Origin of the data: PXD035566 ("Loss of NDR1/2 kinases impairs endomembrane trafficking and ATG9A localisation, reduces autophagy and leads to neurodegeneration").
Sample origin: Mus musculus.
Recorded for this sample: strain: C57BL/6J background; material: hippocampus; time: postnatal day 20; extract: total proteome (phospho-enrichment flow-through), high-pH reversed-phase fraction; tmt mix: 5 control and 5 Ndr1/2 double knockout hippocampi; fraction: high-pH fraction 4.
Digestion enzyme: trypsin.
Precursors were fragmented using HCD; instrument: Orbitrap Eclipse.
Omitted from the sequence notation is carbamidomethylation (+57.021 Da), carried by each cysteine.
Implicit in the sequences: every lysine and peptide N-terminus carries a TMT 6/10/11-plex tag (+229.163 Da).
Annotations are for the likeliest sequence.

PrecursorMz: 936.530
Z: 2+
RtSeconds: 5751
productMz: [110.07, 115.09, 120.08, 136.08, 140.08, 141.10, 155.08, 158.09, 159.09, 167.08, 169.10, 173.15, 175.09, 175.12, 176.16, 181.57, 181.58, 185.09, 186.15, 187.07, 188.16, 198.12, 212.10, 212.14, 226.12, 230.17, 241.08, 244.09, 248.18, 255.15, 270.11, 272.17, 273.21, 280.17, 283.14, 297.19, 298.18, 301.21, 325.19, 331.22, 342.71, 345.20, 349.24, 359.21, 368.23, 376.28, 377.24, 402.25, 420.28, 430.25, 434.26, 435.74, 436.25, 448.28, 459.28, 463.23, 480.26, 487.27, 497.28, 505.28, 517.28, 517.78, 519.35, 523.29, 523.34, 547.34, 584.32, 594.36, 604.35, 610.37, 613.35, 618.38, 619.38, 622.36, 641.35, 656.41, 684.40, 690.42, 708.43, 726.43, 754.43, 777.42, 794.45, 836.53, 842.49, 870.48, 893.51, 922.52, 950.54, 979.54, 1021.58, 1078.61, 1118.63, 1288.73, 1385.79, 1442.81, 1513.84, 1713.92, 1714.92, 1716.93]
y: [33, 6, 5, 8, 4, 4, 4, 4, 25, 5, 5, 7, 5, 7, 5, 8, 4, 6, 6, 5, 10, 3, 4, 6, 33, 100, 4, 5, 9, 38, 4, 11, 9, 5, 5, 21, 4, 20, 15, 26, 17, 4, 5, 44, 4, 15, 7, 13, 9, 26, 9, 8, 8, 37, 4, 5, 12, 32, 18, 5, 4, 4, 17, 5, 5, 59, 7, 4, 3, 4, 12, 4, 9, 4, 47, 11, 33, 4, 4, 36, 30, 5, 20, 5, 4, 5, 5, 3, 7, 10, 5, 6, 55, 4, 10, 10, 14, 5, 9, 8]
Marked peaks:
175.12,y1 +R
272.17,y2 +P
497.28,y4 +PQ
610.37,y5 +L
794.45,y7 +PS
893.51,y8 +V
950.54,y9 +G
1021.58,y10 +A
1118.63,y11 +P
1288.73,y13 +GI
1385.79,y14 +P
1442.81,y15 +G
1513.84,y16 +A
359.21,b1 +E
430.25,b2 +A
487.27,b3 +G
584.32,b4 +P
641.35,b5 +G
754.43,b6 +I
922.52,b8 +PA
979.54,b9 +G
1078.61,b10 +V
158.09,y1-NH3
255.15,y2-NH3
480.26,y4-NH3
777.42,y7-NH3
331.22,a1
402.25,a2
459.28,a3
613.35,a5
726.43,a6
141.10,int. PA-CO
155.08,int. GP
167.08,int. PS-H2O
169.10,int. PA
185.09,int. PS
198.12,int. PQ-CO
212.10,int. GPG
226.12,int. PQ
280.17,int. PSL-H2O
283.14,int. AGPG
298.18,int. PSL
325.19,int. GPGI
523.29,int. PSLPQ
230.17,cleaved tag
ID: EAGPGIPAGVPSLPQPR
ID confidence: 99%
Not ruled out: none
Formula: C81[13C]4H139N22[15N]O24
Theoretical neutral mass: 1871.0468 Da
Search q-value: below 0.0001
Protein: Spectrin beta chain (Sptbn4, Q8VIE5)
Position in protein: 2330-2346
Organism: Mus musculus
Order not fixed by the main ion series: P11-S12, P14-Q15